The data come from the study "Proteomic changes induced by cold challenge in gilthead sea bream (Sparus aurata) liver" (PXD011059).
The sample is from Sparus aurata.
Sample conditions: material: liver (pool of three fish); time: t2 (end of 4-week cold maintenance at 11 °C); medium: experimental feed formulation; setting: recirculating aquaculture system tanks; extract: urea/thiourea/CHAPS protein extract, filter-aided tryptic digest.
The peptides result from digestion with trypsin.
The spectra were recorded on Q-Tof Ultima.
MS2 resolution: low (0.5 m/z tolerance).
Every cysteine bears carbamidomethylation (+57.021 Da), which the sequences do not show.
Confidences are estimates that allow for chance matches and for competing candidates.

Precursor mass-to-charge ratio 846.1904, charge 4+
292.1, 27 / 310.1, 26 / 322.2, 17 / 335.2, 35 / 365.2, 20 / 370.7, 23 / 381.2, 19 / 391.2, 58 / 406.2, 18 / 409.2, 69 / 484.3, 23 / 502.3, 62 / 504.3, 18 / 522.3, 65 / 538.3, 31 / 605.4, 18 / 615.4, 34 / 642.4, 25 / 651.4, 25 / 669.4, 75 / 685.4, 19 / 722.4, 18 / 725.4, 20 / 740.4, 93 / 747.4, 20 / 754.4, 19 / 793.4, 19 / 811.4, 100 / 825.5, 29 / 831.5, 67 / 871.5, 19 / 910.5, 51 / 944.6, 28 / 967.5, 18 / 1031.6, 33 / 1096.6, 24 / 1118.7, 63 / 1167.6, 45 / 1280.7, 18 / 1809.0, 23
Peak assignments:
365.2	y3
502.3	y4
615.4	y5
831.5	y7
944.6	y8
1031.6	y9
1118.7	y10
310.1	b3
409.2	b4
522.3	b5
669.4	b6
335.2	b6^2
740.4	b7
370.7	b7^2
811.4	b8
406.2	b8^2
910.5	b9
967.5	b10
1096.6	b11
1167.6	b12
1280.7	b13
1809.0	b18
292.1	b3-H2O
391.2	b4-H2O
504.3	b5-H2O
651.4	b6-H2O
722.4	b7-H2O
793.4	b8-H2O
381.2	a4
484.3	y4-H2O or b10^2
Best candidate: [Formyl]-HGSVIM[Oxidation]AAVGEAIGKIDDLTGALSSLSELHAFK
Match confidence: 0.90
Modifications: formylation on the N-terminus and oxidation on M6; Calculated monoisotopic mass: 3380.7286 Da; Precursor mass error: +1.1 ppm; Share of listed intensity explained: 85%; From protein: Alpha-2 globin (Q19LH2); Residues: 60-92; Precursor neutral mass: 3380.732 Da